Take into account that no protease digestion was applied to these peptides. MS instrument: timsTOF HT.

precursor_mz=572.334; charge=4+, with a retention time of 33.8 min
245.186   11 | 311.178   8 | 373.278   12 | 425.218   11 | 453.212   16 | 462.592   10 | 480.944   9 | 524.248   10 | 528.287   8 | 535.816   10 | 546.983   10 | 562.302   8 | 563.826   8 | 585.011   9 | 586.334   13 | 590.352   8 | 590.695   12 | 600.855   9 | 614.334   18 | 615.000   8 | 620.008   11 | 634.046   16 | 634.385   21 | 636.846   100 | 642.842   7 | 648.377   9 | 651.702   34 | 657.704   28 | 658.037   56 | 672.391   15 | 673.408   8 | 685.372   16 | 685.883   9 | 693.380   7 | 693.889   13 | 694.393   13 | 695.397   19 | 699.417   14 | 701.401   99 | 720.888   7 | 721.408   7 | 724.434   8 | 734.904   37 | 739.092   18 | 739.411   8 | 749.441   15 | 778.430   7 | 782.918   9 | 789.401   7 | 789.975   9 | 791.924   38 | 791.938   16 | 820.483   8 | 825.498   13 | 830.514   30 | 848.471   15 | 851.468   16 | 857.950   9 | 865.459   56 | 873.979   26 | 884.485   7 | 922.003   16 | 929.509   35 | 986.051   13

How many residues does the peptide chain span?
Number of residues: 20.

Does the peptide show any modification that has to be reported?
The answer is no.

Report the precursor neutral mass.
2285.307 Da, calculated as (m/z − 1.00728) × 4.

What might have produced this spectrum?
ALSDLHAHKLRVDPVNFKLL, 0.99

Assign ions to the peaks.
y2: 245.186
y3: 373.278
y5: 634.385
y7: 830.514
y10^2: 600.855
y13^2: 789.975
y14^2: 825.498
y16^3: 634.046
y17^3: 672.391
y18^3: 701.401
y19^3: 739.092
PVNFK internal: 586.334
PVNFKL internal: 699.417

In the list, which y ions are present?
y2, y3, y5, y7, y10, y13, y14, y16, y17, y18 and y19.

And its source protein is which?
Hemoglobin subunit alpha (Hba, P01942), residues 83 to 102; the same sequence is also encoded elsewhere (other genes: 6).